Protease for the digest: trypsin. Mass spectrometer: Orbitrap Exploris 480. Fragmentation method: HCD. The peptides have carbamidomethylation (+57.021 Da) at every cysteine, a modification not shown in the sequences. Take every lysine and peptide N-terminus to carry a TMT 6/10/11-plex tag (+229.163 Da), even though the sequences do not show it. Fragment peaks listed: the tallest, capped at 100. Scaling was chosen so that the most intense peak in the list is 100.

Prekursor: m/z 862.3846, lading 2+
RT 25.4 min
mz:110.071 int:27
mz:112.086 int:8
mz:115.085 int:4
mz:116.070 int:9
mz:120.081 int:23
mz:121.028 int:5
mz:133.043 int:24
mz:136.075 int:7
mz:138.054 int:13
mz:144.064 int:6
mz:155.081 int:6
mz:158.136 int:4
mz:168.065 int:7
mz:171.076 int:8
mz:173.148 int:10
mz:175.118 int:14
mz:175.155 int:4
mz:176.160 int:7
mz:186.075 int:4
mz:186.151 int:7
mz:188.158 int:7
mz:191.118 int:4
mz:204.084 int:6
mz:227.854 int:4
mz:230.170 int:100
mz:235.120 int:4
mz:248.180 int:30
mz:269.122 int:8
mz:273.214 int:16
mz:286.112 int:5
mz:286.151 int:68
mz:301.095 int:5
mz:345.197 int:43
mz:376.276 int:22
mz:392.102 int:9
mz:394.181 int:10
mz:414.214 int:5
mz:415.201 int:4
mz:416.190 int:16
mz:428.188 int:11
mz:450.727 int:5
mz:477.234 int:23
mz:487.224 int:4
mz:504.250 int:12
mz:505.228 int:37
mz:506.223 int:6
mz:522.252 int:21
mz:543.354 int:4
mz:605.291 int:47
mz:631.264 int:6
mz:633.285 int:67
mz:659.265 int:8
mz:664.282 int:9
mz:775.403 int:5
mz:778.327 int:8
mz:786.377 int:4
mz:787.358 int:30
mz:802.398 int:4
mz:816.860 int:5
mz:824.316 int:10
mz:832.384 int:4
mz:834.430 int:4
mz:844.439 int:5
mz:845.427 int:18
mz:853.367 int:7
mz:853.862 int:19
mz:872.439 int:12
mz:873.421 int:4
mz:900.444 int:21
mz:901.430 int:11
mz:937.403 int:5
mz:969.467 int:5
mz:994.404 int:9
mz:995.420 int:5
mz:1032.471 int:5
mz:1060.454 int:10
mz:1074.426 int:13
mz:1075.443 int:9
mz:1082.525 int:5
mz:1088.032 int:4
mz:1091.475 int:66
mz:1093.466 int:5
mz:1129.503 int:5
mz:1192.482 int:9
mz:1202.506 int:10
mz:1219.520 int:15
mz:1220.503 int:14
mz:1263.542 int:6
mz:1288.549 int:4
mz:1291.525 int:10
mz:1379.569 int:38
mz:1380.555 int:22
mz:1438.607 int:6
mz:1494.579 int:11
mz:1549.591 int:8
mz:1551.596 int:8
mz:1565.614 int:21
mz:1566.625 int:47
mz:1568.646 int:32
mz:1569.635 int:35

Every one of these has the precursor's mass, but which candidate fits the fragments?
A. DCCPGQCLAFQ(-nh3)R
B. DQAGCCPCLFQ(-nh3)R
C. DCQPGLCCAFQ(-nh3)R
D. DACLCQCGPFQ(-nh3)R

Answer: C

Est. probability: 90%
Peak annotations: 175.12 (y1 +R); 286.15 (y2 +Q(-nh3)); 504.25 (y4 +AF); 664.28 (y5 +C); 824.32 (y6 +C); 937.40 (y7 +L); 1091.48 (y9 +PG); 1219.52 (y10 +Q); 1379.57 (y11 +C); 345.20 (b1 +D); 505.23 (b2 +C); 633.29 (b3 +Q); 787.36 (b5 +PG); 900.44 (b6 +L); 1220.50 (b8 +CC); 1291.53 (b9 +A); 1438.61 (b10 +F); 269.12 (y2-NH3); 416.19 (y3-NH3); 487.22 (b2-H2O); 1202.51 (b8-H2O); 477.23 (a2); 605.29 (a3); 1263.54 (a9); 853.37 (prec-H2O 2+); 853.86 (prec-NH3 2+); 155.08 (int(PG)); 392.10 (int(CCA)); 659.27 (int(PGLCCA)); 112.09 (immonium R-NH3); 120.08 (immonium F); 133.04 (immonium C(cam)); 230.17 (whole tag)